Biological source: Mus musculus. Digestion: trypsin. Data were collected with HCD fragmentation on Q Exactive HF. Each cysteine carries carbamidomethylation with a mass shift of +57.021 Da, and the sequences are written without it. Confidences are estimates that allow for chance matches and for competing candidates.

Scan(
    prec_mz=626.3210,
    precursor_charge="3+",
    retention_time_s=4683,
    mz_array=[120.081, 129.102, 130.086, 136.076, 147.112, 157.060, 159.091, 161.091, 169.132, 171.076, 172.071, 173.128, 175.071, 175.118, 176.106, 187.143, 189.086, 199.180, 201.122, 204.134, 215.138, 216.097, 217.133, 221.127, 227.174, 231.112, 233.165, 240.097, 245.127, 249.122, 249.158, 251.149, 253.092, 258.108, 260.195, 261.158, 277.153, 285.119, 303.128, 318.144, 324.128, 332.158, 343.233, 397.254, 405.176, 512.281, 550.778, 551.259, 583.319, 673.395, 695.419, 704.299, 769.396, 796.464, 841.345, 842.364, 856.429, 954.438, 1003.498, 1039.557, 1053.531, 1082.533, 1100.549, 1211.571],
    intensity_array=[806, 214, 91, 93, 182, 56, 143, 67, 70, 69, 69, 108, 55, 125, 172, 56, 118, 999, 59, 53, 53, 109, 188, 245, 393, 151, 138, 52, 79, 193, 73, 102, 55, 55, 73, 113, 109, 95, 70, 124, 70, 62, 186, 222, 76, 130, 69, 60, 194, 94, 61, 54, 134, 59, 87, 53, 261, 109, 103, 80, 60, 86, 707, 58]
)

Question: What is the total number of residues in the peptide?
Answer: The peptide is 16 residues long.

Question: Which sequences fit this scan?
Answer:
1) LLFTSSQPFSWADHLK (confidence 99%)

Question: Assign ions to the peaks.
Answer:
a2: 199.18
imm(F): 120.08
y9: 1100.55
b2: 227.17
y7: 856.43
internal-FT-CO: 221.13
y3: 397.25
y1-H2O: 129.10
y5: 583.32
internal-FT: 249.12
internal-PF-CO: 217.13
y1: 147.11
internal-FT-H2O: 231.11
imm(W): 159.09
internal-LF-CO: 233.17
y6: 769.40
y4: 512.28
internal-TS: 189.09
internal-LF: 261.16
internal-SQ: 216.10
y8: 1003.50
internal-HL: 251.15
internal-SSQ-H2O: 285.12
y1-NH3: 130.09
y9-H2O: 1082.53
internal-PF: 245.13
y2: 260.20
internal-ADH: 324.13
internal-SSQ: 303.13
internal-TS-H2O: 171.08
y9++: 550.78
internal-TS-CO: 161.09
internal-PFS: 332.16
y10-NH3: 1211.57
internal-SS-H2O: 157.06
internal-SS: 175.07
internal-DH: 253.09
internal-PFSWAD: 704.30